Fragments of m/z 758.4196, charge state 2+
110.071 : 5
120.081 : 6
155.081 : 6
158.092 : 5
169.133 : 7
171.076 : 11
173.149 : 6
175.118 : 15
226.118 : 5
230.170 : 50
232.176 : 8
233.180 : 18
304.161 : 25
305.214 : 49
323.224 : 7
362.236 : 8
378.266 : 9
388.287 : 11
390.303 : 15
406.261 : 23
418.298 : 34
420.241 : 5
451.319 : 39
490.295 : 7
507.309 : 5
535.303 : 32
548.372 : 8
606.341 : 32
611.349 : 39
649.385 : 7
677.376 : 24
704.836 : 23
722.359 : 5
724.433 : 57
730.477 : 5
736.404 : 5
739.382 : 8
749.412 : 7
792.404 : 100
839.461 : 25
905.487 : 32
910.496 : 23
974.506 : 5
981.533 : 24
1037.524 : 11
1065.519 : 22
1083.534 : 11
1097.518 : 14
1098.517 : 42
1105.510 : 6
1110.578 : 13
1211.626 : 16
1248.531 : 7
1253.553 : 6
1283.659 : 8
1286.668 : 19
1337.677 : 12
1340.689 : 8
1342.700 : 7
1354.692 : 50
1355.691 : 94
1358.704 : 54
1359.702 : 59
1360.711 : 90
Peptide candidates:
1. (tmtpro)-TEAADLC(cam)K(tmtpro) [99%]
Theoretical neutral mass: 1514.8260 Da
Precursor error: -0.9 ppm
Explained intensity: 41%
Bonds covered: 7 of 7
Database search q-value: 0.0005
Source protein: CD44 antigen (CD44, P16070)
Location: 47-54
Measured neutral mass: 1514.825 Da
Annotated peaks: [(451.319, "y1"), (611.349, "y2"), (724.433, "y3"), (839.461, "y4"), (910.496, "y5"), (981.533, "y6"), (1110.578, "y7"), (406.261, "b1"), (535.303, "b2"), (606.341, "b3"), (677.376, "b4"), (792.404, "b5"), (905.487, "b6"), (1065.519, "b7"), (378.266, "a1"), (507.309, "a2"), (649.385, "a4"), (1037.524, "a7"), (749.412, "prec-18^2"), (305.214, "whole tag")]

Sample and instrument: In terms of species, the sample is from Homo sapiens. Proteolysis: trypsin. The measurements used Orbitrap Exploris 480 as the mass spectrometer and HCD for fragmentation.